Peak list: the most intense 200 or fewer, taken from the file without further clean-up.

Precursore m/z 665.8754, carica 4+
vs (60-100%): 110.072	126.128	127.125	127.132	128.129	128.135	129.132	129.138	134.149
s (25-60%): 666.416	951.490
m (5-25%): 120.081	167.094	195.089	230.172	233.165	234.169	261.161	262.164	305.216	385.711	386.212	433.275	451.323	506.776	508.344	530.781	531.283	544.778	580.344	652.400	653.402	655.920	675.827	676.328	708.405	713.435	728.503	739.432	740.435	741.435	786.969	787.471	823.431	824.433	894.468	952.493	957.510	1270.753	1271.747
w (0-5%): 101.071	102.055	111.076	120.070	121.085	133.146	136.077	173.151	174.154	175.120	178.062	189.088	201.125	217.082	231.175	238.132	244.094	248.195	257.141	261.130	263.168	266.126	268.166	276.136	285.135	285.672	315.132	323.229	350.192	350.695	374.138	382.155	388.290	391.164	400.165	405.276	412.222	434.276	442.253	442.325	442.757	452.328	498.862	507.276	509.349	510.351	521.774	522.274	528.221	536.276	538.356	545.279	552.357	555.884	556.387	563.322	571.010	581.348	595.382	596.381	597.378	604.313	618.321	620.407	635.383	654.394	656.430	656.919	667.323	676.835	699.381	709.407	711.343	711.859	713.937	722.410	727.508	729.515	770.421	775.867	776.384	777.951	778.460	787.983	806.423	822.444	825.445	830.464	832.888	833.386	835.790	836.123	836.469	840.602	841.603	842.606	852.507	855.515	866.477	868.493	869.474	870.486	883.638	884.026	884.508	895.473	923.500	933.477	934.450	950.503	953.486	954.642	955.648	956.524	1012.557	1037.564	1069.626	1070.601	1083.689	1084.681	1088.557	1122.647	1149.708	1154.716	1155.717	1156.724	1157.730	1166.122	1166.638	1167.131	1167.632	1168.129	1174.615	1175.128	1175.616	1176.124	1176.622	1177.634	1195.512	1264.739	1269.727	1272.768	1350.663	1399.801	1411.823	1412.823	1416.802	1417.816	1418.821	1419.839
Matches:
1) [TMTpro]-QFQDAGHFDAENIK[TMTpro]K[TMTpro] - secure
Elemental formula: C101[13C]21H189N25[15N]6O34
Precursor mass error: +6.9 ppm
Taxon: Mus musculus
Observed mass: 2659.472 Da
Residues the ladder does not order: I13-K14
Ions assigned: 101.071 (Imm-Q), 102.055 (Imm-E), 110.072 (Imm-H), 111.076 (Imm-H isotope), 120.081 (Imm-F), 121.085 (Imm-F isotope), 126.128 (reporter), 127.125 (reporter), 127.132 (reporter), 128.129 (reporter), 128.135 (reporter), 129.132 (reporter), 129.138 (reporter), 133.146 (reporter), 134.149 (reporter), 167.094 (int(GH-CO)), 195.089 (int(GH)), 244.094 (int(QD)), 257.141 (int(HF-CO)), 266.126 (int(AGH)), 276.136 (int(FQ)), 285.135 (int(HF)), 305.216 (tag ion), 315.132 (int(QDA)), 391.164 (int(FQD)), 400.165 (int(HFD)), 405.276 (a1), 433.275 (b1), 434.276 (b1 isotope), 451.323 (y1), 452.328 (y1 isotope), 498.862 (y3++), 544.778 (b7++), 545.279 (b7++ isotope), 555.884 (y4++), 556.387 (y4++ isotope), 563.322 (b2-NH3), 580.344 (b2), 581.348 (b2 isotope), 620.407 (y5++), 655.920 (y6++), 675.827 (b9++), 676.328 (b9++ isotope), 676.835 (b9++ 2nd isotope), 708.405 (b3), 709.407 (b3 isotope), 711.343 (b10++), 713.435 (y7++), 713.937 (y7++ isotope), 775.867 (b11++), 778.460 (y8-NH3++), 786.969 (y8++), 787.471 (y8++ isotope), 823.431 (b4), 824.433 (b4 isotope), 832.888 (b12++), 833.386 (b12++ isotope), 866.477 (a5), 894.468 (b5), 895.473 (b5 isotope), 923.500 (a6), 933.477 (b6-H2O), 951.490 (b6), 952.493 (b6 isotope), 1088.557 (b7)

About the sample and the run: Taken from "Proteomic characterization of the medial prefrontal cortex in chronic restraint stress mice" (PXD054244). The sample comes from Mus musculus. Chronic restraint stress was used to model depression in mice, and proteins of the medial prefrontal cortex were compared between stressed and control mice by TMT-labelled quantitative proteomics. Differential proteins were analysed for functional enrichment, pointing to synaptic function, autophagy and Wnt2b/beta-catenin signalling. Sample details: material: medial prefrontal cortex. Protein digestion was performed with trypsin. MS/MS acquired on Orbitrap Fusion Lumos.